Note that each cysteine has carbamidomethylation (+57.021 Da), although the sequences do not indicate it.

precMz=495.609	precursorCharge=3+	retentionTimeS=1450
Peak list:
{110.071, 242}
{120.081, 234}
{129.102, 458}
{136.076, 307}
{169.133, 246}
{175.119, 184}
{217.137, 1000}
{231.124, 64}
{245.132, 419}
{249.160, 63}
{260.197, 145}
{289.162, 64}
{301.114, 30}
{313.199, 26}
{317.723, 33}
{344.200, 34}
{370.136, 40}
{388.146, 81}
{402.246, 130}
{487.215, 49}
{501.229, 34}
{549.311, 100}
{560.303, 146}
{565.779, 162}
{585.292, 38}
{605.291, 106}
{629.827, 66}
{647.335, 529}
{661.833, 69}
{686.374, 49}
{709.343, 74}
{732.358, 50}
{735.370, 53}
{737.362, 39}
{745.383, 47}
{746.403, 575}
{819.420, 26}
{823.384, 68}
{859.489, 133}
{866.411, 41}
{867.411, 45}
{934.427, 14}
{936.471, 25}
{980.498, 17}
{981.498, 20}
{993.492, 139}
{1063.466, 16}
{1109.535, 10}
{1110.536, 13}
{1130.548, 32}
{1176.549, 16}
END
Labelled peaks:
m/z 175.119: y1+
m/z 289.162: y2+
m/z 402.246: y3+
m/z 549.311: y4+
m/z 709.343: y5+
m/z 823.384: y6+
m/z 936.471: y7+
m/z 993.492: y8+
m/z 1130.548: y9+
m/z 565.779: y9++
m/z 629.827: y10++
m/z 686.374: y11++
m/z 169.133: b3-H2O++
m/z 647.335: b11-NH3++
m/z 110.071: immonium H
m/z 120.081: immonium F
Match: ILKHGINCFINR
Assignment confidence: 99%
Alternative assignments: none close
Modifications: only the fixed ones | Elemental formula: C66H109N21O16S | Theoretical neutral mass: 1483.8082 Da | Intensity explained: 35% | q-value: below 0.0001 | Protein: T-complex protein 1 subunit beta (CCT2, P78371) | Residues: 282-293 | Protein's organism: Homo sapiens

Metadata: The biological source of the sample is Homo sapiens. Cleaved with trypsin. Peptide fragmentation: HCD.